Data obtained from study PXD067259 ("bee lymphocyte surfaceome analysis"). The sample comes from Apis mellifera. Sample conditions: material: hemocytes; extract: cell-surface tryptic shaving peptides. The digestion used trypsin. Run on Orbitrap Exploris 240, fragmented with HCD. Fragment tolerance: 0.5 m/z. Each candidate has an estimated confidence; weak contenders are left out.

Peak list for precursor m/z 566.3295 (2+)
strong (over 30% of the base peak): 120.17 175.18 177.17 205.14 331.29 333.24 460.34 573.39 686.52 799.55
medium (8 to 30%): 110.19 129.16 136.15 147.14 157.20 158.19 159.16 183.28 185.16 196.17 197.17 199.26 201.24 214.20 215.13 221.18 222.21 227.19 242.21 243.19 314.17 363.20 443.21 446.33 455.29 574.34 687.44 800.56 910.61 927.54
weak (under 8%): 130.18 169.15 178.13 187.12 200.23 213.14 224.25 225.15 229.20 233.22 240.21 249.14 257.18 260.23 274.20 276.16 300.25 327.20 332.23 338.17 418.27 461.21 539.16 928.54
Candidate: GFQIIIEGVR
Confidence in the match: 99%
Mods: none
Molecular formula: C52H86N14O14
Theoretical neutral mass: 1130.6448 Da
Error: -0.3 ppm
Explained intensity: 67%
Cleavages seen: 8 of 9
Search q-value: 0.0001
Source protein: Uncharacterized protein LOC411253 isoform X1 (LOC411253, A0A7M7M4P5)
Position in protein: 279-288
Neutral mass: 1130.644 Da
Order taken from the database: G1-F2
Identified fragments:
ion	m/z
y6	686.52
a2	177.17
y5	573.39
y7	799.55
imm(F)	120.17
b3	333.24
y3	331.29
b2	205.14
y1	175.18
y4	460.34
y6 isotope	687.44
y7 isotope	800.56
y8	927.54
y5 isotope	574.34
b4	446.33
y1-H2O	157.20
y8-NH3	910.61
y3-NH3	314.17
y4-NH3	443.21
y4 isotope	461.21
b2-H2O	187.12
y2-NH3	257.18
y8 isotope	928.54
y2	274.20
a4	418.27